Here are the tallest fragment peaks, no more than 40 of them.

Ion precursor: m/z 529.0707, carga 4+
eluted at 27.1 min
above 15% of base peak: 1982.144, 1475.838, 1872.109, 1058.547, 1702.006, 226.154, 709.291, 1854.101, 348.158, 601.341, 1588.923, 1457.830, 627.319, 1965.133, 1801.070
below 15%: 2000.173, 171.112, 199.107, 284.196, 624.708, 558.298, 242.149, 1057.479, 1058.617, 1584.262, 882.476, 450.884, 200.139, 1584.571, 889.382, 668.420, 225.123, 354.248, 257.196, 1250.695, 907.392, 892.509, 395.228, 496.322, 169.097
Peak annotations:
- 668.42: y6
- 892.51: y8 +SH
- 1250.70: y11 +KTE
- 1475.84: y13 +PK
- 1588.92: y14 +L
- 1702.01: y15 +L
- 1801.07: y16 +V
- 1872.11: y17 +A
- 624.71: y17^3
- 2000.17: y18 +Q
- 242.15: b2 +IQ
- 1457.83: y13-H2O
- 1854.10: y17-H2O
- 1982.14: y18-H2O
- 225.12: b2-NH3
- 395.23: b4-NH3
- 171.11: AV internal
- 200.14: KA internal
- 226.15: PK internal
- 257.20: KK internal
- 284.20: AVL internal
- 354.25: PKK internal
Match: IQAVLLPKKTESHHKAKGK (confidence 0.99)
Elemental formula: C95H165N29O25 | Calculated mass: 2112.2531 Da | Precursor mass error: +0.3 ppm | Share of listed intensity explained: 67% | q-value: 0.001 | Observed mass: 2112.254 Da | Residues whose order the peaks leave open: P7-K8, K9-E11, S12-H13, H14-K19

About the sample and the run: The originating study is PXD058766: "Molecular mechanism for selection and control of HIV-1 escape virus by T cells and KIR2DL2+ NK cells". The study's record names Homo sapiens and Human immunodeficiency virus 1. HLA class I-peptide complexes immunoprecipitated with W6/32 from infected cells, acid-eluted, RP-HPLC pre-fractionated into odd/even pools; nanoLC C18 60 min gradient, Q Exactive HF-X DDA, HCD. The sample: strain: CD4.221-C*12:02; material: B lymphoblastoid cells; treatment: HIV-1 NL4-3 infection; genotype: virus wild type; time: 3 days post infection; extract: HLA class I peptides (W6/32 immunoprecipitation); fraction: odd fraction pool. Take into account that no protease digestion was applied to these peptides.